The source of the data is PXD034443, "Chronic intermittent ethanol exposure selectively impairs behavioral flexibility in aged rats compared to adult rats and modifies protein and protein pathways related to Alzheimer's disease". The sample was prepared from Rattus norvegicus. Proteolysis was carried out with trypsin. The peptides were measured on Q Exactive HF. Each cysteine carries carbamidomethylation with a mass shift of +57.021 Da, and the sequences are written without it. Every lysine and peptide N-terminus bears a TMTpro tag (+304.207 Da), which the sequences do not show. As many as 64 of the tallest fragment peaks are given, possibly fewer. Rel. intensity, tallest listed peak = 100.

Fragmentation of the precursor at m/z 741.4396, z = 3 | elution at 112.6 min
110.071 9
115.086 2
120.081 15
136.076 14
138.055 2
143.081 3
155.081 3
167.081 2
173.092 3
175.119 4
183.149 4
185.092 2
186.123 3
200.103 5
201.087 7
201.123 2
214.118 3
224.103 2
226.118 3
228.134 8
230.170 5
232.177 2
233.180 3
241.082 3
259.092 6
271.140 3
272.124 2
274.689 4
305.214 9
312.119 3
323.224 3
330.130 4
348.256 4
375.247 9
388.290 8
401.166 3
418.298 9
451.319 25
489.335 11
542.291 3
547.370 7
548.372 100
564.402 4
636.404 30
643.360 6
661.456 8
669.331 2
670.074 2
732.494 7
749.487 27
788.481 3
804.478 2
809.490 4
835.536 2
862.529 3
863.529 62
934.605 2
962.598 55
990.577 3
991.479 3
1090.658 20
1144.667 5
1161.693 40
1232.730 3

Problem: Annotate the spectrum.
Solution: y1+ (451.319) | y2+ (548.372) | y2++ (274.689) | y3+ (661.456) | y4+ (732.494) | y6+ (990.577) | b1+ (418.298) | b2+ (489.335) | b3+ (636.404) | b4+ (749.487) | b5+ (863.529) | b6+ (962.598) | b7+ (1090.658) | b8+ (1161.693) | b9+ (1232.730) | b8-NH3+ (1144.667) | a5+ (835.536) | a6+ (934.605) | internal-AA-CO (115.086) | internal-AA (143.081) | internal-AE-CO (173.092) | internal-NV-CO (186.123) | internal-QA (200.103) | internal-AE (201.087) | internal-NV (214.118) | internal-LN (228.134) | internal-EE-H2O (241.082) | internal-EE (259.092) | internal-QAA (271.140) | internal-AAE (272.124) | internal-AEE-H2O (312.119) | internal-AEE (330.130) | internal-AAEE (401.166) | imm. F (120.081) | intact tag (305.214)

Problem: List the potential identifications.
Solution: LAFLNVQAAEEALPK
Chance of being right: 99%

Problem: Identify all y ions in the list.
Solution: y1, y2, y3, y4 and y6.

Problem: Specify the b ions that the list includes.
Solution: b1, b2, b3, b4, b5, b6, b7, b8 and b9.

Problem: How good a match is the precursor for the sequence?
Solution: Calculated m/z 741.4395 implies an error of +0.1 ppm.

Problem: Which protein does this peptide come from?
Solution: Glycerol-3-phosphate dehydrogenase, mitochondrial (Gpd2, P35571), residues 558 to 572.